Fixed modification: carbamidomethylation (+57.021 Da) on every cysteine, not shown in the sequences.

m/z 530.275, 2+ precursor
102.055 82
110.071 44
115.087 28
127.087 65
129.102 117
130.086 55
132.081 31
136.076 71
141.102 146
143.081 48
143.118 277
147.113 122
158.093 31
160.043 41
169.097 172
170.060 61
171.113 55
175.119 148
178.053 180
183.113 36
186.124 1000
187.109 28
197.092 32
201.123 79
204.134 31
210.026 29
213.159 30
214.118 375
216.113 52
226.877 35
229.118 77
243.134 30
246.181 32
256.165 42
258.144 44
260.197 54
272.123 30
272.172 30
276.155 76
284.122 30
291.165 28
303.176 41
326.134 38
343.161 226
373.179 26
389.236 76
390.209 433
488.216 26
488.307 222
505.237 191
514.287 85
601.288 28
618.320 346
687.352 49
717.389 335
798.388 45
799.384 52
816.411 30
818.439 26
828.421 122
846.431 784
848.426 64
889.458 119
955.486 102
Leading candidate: NVEVLDSGAR
Reliability: near certain
Intensity explained: 59%; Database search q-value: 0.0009
Ion assignments: 102.055 E immonium, 158.093 y1-NH3+, 175.119 y1+, 186.124 a2+, 197.092 b2-NH3+, 201.123 internal VE-CO, 213.159 internal VL, 214.118 b2+, 229.118 internal VE, 303.176 y3+, 326.134 b3-NH3+, 343.161 b3+, 373.179 y4-NH3+, 390.209 y4+, 505.237 y5+, 601.288 y6-NH3+, 618.320 y6+, 717.389 y7+, 828.421 y8-H2O+, 846.431 y8+

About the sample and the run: Enzyme used for proteolysis: trypsin. The instrument was Q Exactive.